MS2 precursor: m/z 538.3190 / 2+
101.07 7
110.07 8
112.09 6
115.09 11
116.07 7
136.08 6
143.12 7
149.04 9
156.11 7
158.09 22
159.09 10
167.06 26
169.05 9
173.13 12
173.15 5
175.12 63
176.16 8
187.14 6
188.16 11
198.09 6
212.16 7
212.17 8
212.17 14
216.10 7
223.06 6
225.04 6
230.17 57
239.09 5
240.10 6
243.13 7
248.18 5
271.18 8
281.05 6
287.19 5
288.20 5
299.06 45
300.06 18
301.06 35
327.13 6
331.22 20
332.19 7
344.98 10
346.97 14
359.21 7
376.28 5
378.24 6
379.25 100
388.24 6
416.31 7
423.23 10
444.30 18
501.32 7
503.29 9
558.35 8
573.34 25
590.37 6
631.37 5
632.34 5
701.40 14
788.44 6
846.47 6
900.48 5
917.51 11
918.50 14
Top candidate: (tmt)-TIEQSLR - 95%
Modified residues: a TMT 6/10/11-plex tag on the N-terminus | Precursor error: -0.2 ppm | Share of listed intensity explained: 33% | Backbone bonds with an ion: 6 of 6 | Precursor neutral mass: 1074.623 Da | Order not shown by the fragments: none
Fragment ions: Imm-Q = 101.07, Imm-R-NH3 = 112.09, y1-NH3 = 158.09, y1 = 175.12, cleaved tag = 230.17, y2-NH3 = 271.18, y2 = 288.20, b1 = 331.22, a2 = 416.31, b2 = 444.30, y4 = 503.29, b3 = 573.34, y5 = 632.34, b4 = 701.40, b5 = 788.44

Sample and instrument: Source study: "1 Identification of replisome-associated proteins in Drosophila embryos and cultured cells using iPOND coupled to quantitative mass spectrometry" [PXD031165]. The biological material was derived from Drosophila melanogaster. Conditions of this sample: material: whole embryos; time: 3-5 h after egg laying (post-MZT); extract: iPOND streptavidin pull-down of EdU-labelled nascent chromatin; multiplexed conditions: EdU pulse and thymidine chase replicates. The sample was digested using trypsin. Precursors were fragmented using HCD.